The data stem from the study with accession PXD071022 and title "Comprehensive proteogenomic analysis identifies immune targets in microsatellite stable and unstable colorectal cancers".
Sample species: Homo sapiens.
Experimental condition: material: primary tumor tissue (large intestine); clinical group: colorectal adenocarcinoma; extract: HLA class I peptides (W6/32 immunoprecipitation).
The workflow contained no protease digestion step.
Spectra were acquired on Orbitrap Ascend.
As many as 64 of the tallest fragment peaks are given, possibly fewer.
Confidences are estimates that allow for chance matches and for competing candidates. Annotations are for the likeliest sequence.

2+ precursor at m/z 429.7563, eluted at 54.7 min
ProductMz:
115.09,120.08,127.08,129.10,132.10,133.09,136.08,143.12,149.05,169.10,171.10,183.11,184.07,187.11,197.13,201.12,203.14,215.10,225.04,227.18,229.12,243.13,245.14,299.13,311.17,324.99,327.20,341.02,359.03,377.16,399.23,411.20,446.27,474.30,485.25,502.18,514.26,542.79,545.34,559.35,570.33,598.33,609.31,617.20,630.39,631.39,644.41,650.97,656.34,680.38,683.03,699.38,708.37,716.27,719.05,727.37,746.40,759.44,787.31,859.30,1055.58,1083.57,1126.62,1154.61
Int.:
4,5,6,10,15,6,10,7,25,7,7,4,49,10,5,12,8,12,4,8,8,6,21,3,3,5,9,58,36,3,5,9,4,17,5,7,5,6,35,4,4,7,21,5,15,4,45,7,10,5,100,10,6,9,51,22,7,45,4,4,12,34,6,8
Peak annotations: y1 +L 132.10 | y4 +VRS 474.30 | y5 +A 545.34 | y6 +V 644.41 | y7 +D 759.44 | b2 +VD 215.10 | y2-H2O 201.12 | a2 187.11
Sequences that fit:
1) VDVAVRSL [99%]
Modifications: none
Monoisotopic mass: 857.4971 Da
Precursor error: +1.1 ppm
Protein: Histone-lysine N-methyltransferase SETD2 (SETD2, Q9BYW2)
Species: Homo sapiens